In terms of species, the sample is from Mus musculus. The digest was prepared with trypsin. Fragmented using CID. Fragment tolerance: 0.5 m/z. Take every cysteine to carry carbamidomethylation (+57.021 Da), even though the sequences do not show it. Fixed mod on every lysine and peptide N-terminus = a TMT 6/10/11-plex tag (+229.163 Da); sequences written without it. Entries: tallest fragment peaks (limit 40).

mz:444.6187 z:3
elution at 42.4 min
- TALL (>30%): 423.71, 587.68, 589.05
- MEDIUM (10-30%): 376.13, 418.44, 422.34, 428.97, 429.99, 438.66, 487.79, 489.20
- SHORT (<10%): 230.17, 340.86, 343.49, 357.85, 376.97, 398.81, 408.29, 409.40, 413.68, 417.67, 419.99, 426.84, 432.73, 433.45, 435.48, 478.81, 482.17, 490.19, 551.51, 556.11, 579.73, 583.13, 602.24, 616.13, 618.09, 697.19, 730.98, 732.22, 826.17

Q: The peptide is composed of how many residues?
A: Number of residues: 7.

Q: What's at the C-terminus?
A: K, lysine.

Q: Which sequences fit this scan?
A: RLTNELK 98%

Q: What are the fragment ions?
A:
376.13,y1
489.20,y2
422.34,b5^2
478.81,b6^2
482.17,b2-NH3
438.66,precursor-H2O^3
376.97,y1+i
490.19,y2+i

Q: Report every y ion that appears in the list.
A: y1 and y2.

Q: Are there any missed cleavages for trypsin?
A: 1 skipped, after R1.